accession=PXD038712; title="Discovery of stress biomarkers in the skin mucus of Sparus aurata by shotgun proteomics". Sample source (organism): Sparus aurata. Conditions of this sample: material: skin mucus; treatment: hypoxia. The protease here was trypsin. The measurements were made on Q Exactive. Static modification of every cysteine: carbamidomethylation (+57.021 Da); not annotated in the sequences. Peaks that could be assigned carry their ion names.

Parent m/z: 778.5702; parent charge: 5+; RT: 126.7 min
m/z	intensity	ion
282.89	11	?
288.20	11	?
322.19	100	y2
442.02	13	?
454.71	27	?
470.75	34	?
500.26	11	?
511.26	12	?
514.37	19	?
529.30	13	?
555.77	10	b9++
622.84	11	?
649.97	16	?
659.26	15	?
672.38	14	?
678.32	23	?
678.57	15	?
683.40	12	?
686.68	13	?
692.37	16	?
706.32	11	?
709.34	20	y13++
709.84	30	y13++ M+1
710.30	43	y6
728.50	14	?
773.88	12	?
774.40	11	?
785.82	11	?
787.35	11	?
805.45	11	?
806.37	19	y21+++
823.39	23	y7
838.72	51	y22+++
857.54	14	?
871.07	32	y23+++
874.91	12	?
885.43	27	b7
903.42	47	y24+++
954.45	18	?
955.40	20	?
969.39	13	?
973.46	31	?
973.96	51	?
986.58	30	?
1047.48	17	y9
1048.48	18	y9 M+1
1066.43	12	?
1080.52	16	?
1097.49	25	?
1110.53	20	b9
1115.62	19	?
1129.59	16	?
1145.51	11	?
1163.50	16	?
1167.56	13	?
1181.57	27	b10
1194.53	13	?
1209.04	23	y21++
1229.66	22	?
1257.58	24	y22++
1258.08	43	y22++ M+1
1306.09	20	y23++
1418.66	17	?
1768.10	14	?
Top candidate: IIEFMHNPQAPPPPEQSWEDKPSSVSHLGSEDFR
Confidence in the match: 0.90
Theoretical neutral mass: 3887.8213 Da | Mass error: -1.7 ppm | Intensity explained: 44% | Bond coverage: 11 of 33 | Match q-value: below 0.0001 | Protein match: Protein disulfide-isomerase A5 (PDIA5, A0A671XHK1) | Position in protein: 409-442 | Protein's organism: Sparus aurata | Measured neutral mass: 3887.815 Da | Order not fixed by the main ion series: I1-N7, P8-Q9, P14-K21, P22-V25, S26-H27, G29-D32, F33-R34